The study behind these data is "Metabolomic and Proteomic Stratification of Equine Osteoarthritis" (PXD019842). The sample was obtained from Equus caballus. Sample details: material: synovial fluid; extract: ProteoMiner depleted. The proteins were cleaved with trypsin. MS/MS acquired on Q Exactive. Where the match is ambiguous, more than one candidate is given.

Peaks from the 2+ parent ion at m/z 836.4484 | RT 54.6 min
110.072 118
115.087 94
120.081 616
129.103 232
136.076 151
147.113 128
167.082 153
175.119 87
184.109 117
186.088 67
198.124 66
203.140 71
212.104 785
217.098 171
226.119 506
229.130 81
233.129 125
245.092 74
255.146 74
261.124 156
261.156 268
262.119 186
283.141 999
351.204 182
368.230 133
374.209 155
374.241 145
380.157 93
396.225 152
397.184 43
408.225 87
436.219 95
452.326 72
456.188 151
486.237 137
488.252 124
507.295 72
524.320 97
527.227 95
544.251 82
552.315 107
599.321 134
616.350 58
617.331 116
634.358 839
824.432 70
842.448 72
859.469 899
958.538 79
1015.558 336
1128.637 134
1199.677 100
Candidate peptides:
- FNPNAIGVPQPYLNK (prob. 99%)
Modifications: none; Calculated mass: 1670.8780 Da; Precursor mass error: +2.5 ppm; Share of listed intensity explained: 82%; Bonds covered: 10 of 14; Protein match: Cartilage intermediate layer protein (CILP, F7C2J3); Position in protein: 853-867; Measured neutral mass: 1670.882 Da; Order not shown by the fragments: F1-N2, P3-N4, P9-Q10, P11-Y12
What each peak is: 147.113 is y(1), 261.156 is y(2), 374.241 is y(3), 634.358 is y(5), 859.469 is y(7), 958.538 is y(8), 1015.558 is y(9), 1128.637 is y(10), 1199.677 is y(11), 262.119 is b(2), 544.251 is b(5), 129.103 is y(1)-H2O, 617.331 is y(5)-NH3, 842.448 is y(7)-NH3, 245.092 is b(2)-NH3, 456.188 is b(4)-NH3, 527.227 is b(5)-NH3, 184.109 is internal NP-CO, 186.088 is internal NA, 198.124 is internal PQ-CO, 212.104 is internal NP, 226.119 is internal PQ, 233.129 is internal PY-CO, 261.124 is internal PY, 283.141 is internal PNA, 374.209 is internal PYL, 396.225 is internal PNAI, 397.184 is internal NPNA, 486.237 is internal PQPY, 488.252 is internal PYLN, 552.315 is internal PNAIGV, 599.321 is internal PQPYL, 120.081 is Imm-F, 136.076 is Imm-Y